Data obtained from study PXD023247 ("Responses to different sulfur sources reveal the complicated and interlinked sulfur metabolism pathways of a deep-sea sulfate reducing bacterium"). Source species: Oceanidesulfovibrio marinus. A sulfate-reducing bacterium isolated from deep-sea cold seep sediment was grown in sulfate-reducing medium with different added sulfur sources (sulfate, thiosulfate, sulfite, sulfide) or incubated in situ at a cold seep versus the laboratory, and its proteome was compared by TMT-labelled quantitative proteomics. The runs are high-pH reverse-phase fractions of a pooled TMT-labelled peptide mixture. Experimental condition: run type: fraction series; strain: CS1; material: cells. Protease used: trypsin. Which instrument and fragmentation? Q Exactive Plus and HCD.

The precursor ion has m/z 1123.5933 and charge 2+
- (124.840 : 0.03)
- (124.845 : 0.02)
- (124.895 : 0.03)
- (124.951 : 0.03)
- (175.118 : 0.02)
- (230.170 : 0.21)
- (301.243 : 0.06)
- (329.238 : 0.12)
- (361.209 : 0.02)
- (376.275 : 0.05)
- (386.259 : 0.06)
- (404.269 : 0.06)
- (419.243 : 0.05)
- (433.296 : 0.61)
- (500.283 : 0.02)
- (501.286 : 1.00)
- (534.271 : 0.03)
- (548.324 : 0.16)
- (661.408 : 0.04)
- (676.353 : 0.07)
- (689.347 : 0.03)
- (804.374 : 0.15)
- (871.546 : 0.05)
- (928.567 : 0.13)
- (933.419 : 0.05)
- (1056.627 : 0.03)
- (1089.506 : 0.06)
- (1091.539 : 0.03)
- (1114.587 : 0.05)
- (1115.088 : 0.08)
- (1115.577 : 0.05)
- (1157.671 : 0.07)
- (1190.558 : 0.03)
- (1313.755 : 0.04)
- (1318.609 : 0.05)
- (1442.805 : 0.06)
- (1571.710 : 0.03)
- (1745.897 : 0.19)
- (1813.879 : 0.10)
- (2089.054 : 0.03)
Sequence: (tmt)-VGN(deam)GMDEGVTQGPLIDGK(tmt) [99%]
Error: +2.4 ppm
Bond coverage: 14 of 17
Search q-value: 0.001
Observed mass: 2245.172 Da
Fragment matches:
- (124.840 : 0.03) ?
- (124.845 : 0.02) ?
- (124.895 : 0.03) ?
- (124.951 : 0.03) ?
- (175.118 : 0.02) ?
- (230.170 : 0.21) tag ion
- (301.243 : 0.06) a1
- (329.238 : 0.12) b1
- (361.209 : 0.02) ?
- (376.275 : 0.05) y1
- (386.259 : 0.06) b2
- (404.269 : 0.06) ?
- (419.243 : 0.05) ?
- (433.296 : 0.61) y2
- (500.283 : 0.02) ?
- (501.286 : 1.00) b3
- (534.271 : 0.03) ?
- (548.324 : 0.16) y3
- (661.408 : 0.04) y4
- (676.353 : 0.07) ?
- (689.347 : 0.03) b5
- (804.374 : 0.15) b6
- (871.546 : 0.05) y6
- (928.567 : 0.13) y7
- (933.419 : 0.05) b7
- (1056.627 : 0.03) y8
- (1089.506 : 0.06) b9
- (1091.539 : 0.03) ?
- (1114.587 : 0.05) precursor-H2O²⁺
- (1115.088 : 0.08) precursor-H2O²⁺ 13C
- (1115.577 : 0.05) ?
- (1157.671 : 0.07) y9
- (1190.558 : 0.03) b10
- (1313.755 : 0.04) y11
- (1318.609 : 0.05) b11
- (1442.805 : 0.06) y12
- (1571.710 : 0.03) ?
- (1745.897 : 0.19) y15
- (1813.879 : 0.10) b16
- (2089.054 : 0.03) ?